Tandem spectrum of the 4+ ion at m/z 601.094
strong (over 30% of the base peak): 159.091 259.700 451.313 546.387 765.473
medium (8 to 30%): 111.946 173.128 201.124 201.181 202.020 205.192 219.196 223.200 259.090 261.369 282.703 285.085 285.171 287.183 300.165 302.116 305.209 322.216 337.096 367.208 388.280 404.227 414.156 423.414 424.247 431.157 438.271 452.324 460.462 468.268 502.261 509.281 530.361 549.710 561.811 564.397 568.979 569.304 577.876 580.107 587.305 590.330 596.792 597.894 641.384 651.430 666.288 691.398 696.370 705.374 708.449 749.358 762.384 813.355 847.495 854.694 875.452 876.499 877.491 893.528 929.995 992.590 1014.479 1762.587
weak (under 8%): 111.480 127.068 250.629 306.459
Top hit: K(itraq8)IWDSTSSVTVQGGSLK(itraq8)
Certainty: 0.80
Other candidates: (itraq8)-KIWDSTSSVTVQGGSLK(itraq8) (confidence 0.20)
The doubt is over which residue is modified.
From protein: Uncharacterized protein (PTTT1_LOCUS37588, A0A8J9X4X0)
Residues: 31-47
Neutral mass: 2400.347 Da
What each peak is (top candidate):
159.091  imm(W)
282.703  y2²⁺
305.209  cleaved tag
424.247  b4²⁺
438.271  y6-H2O²⁺
451.313  y1
509.281  b6-H2O²⁺
546.387  b2
561.811  b7²⁺
564.397  y2
651.430  y3
696.370  b10-H2O²⁺
705.374  b10²⁺
708.449  y4
765.473  y5
847.495  b4
876.499  y6-NH3
893.528  y6
992.590  y7

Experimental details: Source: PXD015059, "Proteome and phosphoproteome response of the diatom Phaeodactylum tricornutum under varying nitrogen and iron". Origin (species): Phaeodactylum tricornutum. Recorded for this sample: material: cells. Enzyme: trypsin. What were the spectra measured on? LTQ Orbitrap Velos.